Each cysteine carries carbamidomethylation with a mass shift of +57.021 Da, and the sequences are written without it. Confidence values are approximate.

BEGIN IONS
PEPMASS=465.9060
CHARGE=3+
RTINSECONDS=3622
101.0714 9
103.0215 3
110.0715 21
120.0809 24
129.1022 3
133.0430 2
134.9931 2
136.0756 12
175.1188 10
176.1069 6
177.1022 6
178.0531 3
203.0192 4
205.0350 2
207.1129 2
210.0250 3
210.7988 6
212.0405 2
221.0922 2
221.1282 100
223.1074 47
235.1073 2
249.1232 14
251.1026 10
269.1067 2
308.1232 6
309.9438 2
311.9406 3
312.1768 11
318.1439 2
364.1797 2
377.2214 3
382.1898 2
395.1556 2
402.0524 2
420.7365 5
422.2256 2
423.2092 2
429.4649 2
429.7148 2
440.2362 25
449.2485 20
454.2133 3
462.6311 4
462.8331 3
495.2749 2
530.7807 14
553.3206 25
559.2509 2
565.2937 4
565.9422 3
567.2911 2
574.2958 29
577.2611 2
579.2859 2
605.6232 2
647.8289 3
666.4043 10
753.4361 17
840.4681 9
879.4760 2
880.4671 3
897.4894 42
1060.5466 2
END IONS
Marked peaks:
175.1188	y1+ +R
312.1768	y2+ +H
440.2362	y3+ +Q
553.3206	y4+ +I
666.4043	y5+ +L
753.4361	y6+ +S
377.2214	y6++
840.4681	y7+ +S
420.7365	y7++
897.4894	y8+ +G
449.2485	y8++
1060.5466	y9+ +Y
530.7807	y9++
574.2958	y10++ +S
647.8289	y11++ +F
249.1232	b2+ +TF
422.2256	y3-H2O+
423.2092	y3-NH3+
879.4760	y8-H2O+
880.4671	y8-NH3+
565.2937	y10-H2O++
318.1439	b3-H2O+
221.1282	a2+
207.1129	internal FS-CO
221.0922	internal YG
223.1074	internal SY-CO
235.1073	internal FS
251.1026	internal SY
308.1232	internal SYG
395.1556	internal SYGS
101.0714	Imm-Q
110.0715	Imm-H
120.0809	Imm-F
136.0756	Imm-Y
Call: TFSYGSSLIQHR [99%]
Calculated mass: 1394.6943 Da | Matched intensity: 86% | From protein: Zinc finger protein 184 (ZNF184, Q99676) | Residues: 566-577 | Observed mass: 1394.696 Da
Likely interfering peptide: HMLIHTSVRPYQCHICFK/5 at m/z 466.23, with b2+ 269.1067, b3+ 382.1898, y3+ 454.2133, b4+ 495.2749, y4+ 567.2911

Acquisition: The sample was taken from Homo sapiens. Deep site-specific mapping of SUMO2/3 acceptor lysines in human U2OS cells using a lysine-deficient (K0) SUMO enrichment strategy, with analysis of co-modification by phosphorylation and other PTMs. Replicate preparations in several series were analysed both unfractionated and as peptide fractions. Experimental condition: strain: U2OS; material: cells; method: Q Exactive HF. The digesting enzyme was trypsin. The fragments were produced by HCD.